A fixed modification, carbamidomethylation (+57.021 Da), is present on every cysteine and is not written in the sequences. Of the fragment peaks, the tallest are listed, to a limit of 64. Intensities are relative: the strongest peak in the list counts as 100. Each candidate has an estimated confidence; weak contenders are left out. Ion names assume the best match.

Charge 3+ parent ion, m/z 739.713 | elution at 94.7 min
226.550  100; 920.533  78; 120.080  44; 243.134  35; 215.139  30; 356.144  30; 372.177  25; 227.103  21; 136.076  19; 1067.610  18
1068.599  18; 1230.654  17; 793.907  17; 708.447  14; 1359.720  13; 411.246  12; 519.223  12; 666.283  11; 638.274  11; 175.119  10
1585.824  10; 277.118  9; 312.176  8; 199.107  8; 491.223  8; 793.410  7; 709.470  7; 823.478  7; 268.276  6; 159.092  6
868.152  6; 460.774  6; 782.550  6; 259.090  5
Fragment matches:
175.119 → y1
312.176 → y2
411.246 → y3
708.447 → y6
823.478 → y7
920.533 → y8
460.774 → y8²⁺
1067.610 → y9
1230.654 → y10
1359.720 → y11
1585.824 → y13
793.410 → y13²⁺
243.134 → b2
372.177 → b3
215.139 → a2
199.107 → internal PE-CO
227.103 → internal PE
277.118 → internal EF
356.144 → internal PEE
120.080 → immonium F
136.076 → immonium Y
Rank 1: LEEFLPEEYFPDALIVHR
Confidence: confident, 99%
Modified residues: none
Monoisotopic mass: 2216.1154 Da
Intensity explained: 66%
Cleavages seen: 12 of 17
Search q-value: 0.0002
Observed mass: 2216.117 Da
Order taken from the database: L1-E2, F4-L5, P6-E7, A13-I15

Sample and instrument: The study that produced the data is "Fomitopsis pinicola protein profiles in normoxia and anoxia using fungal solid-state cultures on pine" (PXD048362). The sample is from Fomitopsis pinicola. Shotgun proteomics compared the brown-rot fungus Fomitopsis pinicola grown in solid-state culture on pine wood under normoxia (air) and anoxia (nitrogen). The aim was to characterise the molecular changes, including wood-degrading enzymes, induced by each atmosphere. Digest: trypsin. The instrument used was Orbitrap Exploris 480.